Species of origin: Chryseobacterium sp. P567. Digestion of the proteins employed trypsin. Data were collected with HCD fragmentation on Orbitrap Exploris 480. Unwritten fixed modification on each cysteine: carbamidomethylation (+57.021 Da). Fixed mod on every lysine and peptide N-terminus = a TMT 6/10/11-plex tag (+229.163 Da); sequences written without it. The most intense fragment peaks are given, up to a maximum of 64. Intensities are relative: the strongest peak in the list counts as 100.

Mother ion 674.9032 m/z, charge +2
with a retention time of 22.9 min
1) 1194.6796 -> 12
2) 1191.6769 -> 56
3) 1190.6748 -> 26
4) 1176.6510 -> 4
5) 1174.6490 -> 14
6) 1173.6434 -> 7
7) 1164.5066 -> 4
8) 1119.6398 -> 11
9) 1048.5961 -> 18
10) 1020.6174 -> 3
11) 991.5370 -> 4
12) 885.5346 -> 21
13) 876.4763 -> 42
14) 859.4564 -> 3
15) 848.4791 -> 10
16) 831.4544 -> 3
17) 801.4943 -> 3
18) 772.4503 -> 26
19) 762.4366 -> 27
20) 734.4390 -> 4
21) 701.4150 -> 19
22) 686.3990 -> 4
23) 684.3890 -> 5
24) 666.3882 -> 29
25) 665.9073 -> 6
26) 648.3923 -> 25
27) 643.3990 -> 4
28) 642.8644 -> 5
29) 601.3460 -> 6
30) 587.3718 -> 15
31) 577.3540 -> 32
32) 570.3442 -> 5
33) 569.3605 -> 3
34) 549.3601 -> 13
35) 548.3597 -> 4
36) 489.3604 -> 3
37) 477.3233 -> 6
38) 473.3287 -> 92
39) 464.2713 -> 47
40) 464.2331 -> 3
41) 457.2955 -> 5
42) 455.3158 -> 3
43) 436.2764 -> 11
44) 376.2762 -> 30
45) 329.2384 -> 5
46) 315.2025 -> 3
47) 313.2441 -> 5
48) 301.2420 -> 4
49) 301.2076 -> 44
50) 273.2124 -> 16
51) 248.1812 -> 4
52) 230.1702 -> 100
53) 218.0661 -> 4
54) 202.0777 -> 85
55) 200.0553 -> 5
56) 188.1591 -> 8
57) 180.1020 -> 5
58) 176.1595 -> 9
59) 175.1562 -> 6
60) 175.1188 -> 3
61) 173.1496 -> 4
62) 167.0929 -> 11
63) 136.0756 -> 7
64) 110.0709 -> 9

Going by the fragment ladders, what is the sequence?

Neutral mass 1347.792 Da (precursor m/z 674.9032, 2+).

y ladder, starting at 19.018 for water plus a proton, read from the C-terminus:
y1 376.2762: +357.2584 = K(+229.16)
y2 473.3287: +97.0525 = P
y3 587.3718: +114.0431 = N
y4 701.4150: +114.0432 = N
y5 772.4503: +71.0353 = A
y6 885.5346: +113.0843 = L/I
y7 1048.5961: +163.0615 = Y
Taking the last y ion from MH+ leaves 300.20 = A with the terminal +229.16

Take a proton (1.007) as the start and read the b series from the N-terminus:
b1 301.2076: +300.2003 = A with the terminal +229.16
b2 464.2713: +163.0637 = Y
b3 577.3540: +113.0827 = L/I
b4 648.3923: +71.0383 = A
b5 762.4366: +114.0443 = N
b6 876.4763: +114.0397 = N
From the end of the b ladder to the whole peptide (MH+, less water): 454.31 = a mass that would fit K(+229.16) + P

Assigned peptide AYLANNPK, theoretical mass 1347.792 Da. The masses do not tell L from I, so that choice is not read from the ladders.

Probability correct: 99%
Peak annotations:
136.0756,imm(Y)
230.1702,whole tag
273.2124,a(1)
301.2076,b(1)
376.2762,y(1)
436.2764,a(2)
455.3158,y(2)-H2O
464.2713,b(2)
473.3287,y(2)
549.3601,a(3)
569.3605,y(3)-H2O
570.3442,y(3)-NH3
577.3540,b(3)
587.3718,y(3)
648.3923,b(4)
666.3882,precursor-NH3²⁺
684.3890,y(4)-NH3
701.4150,y(4)
734.4390,a(5)
762.4366,b(5)
772.4503,y(5)
848.4791,a(6)
859.4564,b(6)-NH3
876.4763,b(6)
885.5346,y(6)
1048.5961,y(7)